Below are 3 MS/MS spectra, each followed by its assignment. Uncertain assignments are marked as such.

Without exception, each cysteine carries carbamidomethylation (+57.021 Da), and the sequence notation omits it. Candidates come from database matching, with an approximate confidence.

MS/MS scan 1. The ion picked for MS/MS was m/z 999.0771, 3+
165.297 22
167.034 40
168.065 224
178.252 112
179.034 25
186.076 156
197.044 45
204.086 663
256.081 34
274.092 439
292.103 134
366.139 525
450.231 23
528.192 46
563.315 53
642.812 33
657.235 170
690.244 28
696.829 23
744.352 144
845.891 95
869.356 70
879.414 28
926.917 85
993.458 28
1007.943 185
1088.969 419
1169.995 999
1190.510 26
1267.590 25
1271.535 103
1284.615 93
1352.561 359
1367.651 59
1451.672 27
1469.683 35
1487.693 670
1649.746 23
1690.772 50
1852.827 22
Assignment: YKN(HexNAc3Hex5NeuAc1)NSDISSTR (high, 90%)
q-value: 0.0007; Species: Homo sapiens; Precursor neutral mass: 2994.209 Da
Assignments: 168.065 = HexNAc-2H2O; 186.076 = HexNAc-H2O; 204.086 = HexNAc; 274.092 = NeuAc-H2O; 292.103 = NeuAc; 366.139 = HexHexNAc; 450.231 = y4; 528.192 = Hex2HexNAc; 563.315 = y5; 642.812 = Y0^2; 657.235 = HexHexNAcNeuAc; 744.352 = Y1^2; 845.891 = Y2^2; 879.414 = y8; 926.917 = Y3^2; 993.458 = y9; 1007.943 = Y4^2; 1088.969 = Y5^2; 1284.615 = Y0; 1487.693 = Y1; 1690.772 = Y2; 1852.827 = Y3

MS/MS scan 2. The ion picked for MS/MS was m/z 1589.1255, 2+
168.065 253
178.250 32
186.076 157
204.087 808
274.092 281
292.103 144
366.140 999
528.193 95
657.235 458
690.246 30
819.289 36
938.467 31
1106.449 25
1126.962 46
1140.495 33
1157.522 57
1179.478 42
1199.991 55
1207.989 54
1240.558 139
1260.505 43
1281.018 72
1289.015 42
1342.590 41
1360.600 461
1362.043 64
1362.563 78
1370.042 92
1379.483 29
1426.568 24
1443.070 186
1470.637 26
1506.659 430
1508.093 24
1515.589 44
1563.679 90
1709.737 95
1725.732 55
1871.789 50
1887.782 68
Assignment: no peptide assigned
Precursor neutral mass: 3176.236 Da

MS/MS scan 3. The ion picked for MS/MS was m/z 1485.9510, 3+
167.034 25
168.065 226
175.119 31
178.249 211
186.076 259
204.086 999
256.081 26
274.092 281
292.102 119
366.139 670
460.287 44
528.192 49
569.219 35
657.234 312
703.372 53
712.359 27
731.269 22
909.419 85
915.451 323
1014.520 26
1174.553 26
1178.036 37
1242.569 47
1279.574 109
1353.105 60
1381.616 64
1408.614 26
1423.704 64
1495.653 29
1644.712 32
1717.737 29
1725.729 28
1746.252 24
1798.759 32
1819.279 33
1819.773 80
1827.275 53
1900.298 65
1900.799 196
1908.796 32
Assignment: GLTFQQN(HexNAc5Hex4Fuc1NeuAc1)ASSM(ox)CVPDQDTAIR (high, 90%)
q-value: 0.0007; Precursor neutral mass: 4454.831 Da
Assignments: 168.065 = HexNAc-2H2O; 175.119 = y1; 186.076 = HexNAc-H2O; 204.086 = HexNAc; 274.092 = NeuAc-H2O; 292.102 = NeuAc; 366.139 = HexHexNAc; 460.287 = y4; 528.192 = Hex2HexNAc; 657.234 = HexHexNAcNeuAc; 703.372 = y6; 915.451 = y8; 1014.520 = y9; 1174.553 = y10; 1178.036 = Y0^2; 1279.574 = Y1^2; 1408.614 = y12; 1495.653 = y13

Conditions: Origin (species): Homo sapiens. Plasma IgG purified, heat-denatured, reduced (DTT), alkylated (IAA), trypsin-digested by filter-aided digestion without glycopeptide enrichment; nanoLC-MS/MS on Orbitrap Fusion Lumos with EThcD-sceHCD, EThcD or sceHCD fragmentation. The protease here was trypsin. The fragmentation method was HCD, and the measurements were made on Orbitrap Fusion Lumos.